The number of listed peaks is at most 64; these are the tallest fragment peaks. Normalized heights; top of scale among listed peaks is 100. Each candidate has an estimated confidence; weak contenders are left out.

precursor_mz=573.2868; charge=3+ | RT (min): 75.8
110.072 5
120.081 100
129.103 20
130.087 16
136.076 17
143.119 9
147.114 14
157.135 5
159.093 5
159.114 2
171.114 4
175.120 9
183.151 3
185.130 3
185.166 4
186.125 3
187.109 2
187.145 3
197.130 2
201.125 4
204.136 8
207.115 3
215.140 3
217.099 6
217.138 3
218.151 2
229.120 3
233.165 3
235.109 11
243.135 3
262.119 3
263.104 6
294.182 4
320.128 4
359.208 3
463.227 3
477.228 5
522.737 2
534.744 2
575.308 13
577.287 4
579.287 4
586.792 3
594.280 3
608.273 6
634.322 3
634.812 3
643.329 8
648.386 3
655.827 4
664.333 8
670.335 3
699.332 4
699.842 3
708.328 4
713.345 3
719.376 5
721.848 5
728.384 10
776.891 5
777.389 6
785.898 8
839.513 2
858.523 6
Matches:
* FDGILGLGFQEISVGK, carrying a calcium ion in place of two protons (+37.947 Da) at an undetermined site | about even
Fragment ions: 147.114 is y1, 204.136 is y2, 586.792 is y11^2, 643.329 is y12^2, 728.384 is y14^2, 785.898 is y15^2, 263.104 is b2, 320.128 is b3, 129.103 is y1-H2O, 130.087 is y1-NH3, 186.125 is y2-H2O, 187.109 is y2-NH3, 634.322 is y12-H2O^2, 634.812 is y12-NH3^2, 719.376 is y14-H2O^2, 776.891 is y15-H2O^2, 777.389 is y15-NH3^2, 235.109 is a2, 143.119 is int GI-CO, 171.114 is int GI, 201.125 is int IS, 120.081 is imm. F

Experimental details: Cleaved with trypsin. The fragmentation method was HCD.